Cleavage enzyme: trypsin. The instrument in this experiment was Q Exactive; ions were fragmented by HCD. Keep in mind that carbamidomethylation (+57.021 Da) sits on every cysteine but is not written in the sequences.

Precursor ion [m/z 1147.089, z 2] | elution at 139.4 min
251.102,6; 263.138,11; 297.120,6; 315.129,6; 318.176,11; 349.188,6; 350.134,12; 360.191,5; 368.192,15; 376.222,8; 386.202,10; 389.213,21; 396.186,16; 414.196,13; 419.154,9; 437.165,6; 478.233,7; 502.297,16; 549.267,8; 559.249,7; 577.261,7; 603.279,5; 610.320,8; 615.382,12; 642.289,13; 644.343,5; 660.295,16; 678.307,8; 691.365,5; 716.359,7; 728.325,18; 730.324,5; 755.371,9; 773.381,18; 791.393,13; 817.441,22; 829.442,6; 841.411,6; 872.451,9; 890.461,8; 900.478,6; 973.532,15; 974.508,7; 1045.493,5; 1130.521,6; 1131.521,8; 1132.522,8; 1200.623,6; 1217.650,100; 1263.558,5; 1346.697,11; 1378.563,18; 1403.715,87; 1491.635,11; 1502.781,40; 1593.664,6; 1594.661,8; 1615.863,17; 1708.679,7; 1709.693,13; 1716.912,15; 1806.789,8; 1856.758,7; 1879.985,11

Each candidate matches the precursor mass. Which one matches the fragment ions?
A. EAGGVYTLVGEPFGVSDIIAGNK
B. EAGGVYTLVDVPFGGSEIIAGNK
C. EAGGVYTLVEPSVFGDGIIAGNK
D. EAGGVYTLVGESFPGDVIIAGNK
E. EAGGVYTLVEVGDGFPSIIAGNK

A - EAGGVYTLVGEPFGVSDIIAGNK.

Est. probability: 0.99
Ions assigned:
- y12, 1217.650
- y14, 1403.715
- y15, 1502.781
- y8, 817.441
- y4, 389.213
- b8-H2O, 773.381
- y16, 1615.863
- b7-H2O, 660.295
- y5, 502.297
- b5-H2O, 396.186
- y10, 973.532
- y17, 1716.912
- b8, 791.393
- b5, 414.196
- y6, 615.382
- y18, 1879.985
- internal-VY, 263.138
- y3, 318.176
- y13, 1346.697
- a5, 386.202
- b9-H2O, 872.451
- b9, 890.461
- b7, 678.307
- a6, 549.267
- b6-H2O, 559.249
- b6, 577.261
- b4, 315.129
- b4-H2O, 297.120
- y12-NH3, 1200.623
- internal-PFGVSD, 603.279
Probable second peptide in the scan: DAYSFDTDDMSAMISYEAMK [z=2] - y3 349.188, b3 350.134, b4 437.165, y4 478.233, y6 728.325, y7 841.411, y10 1130.521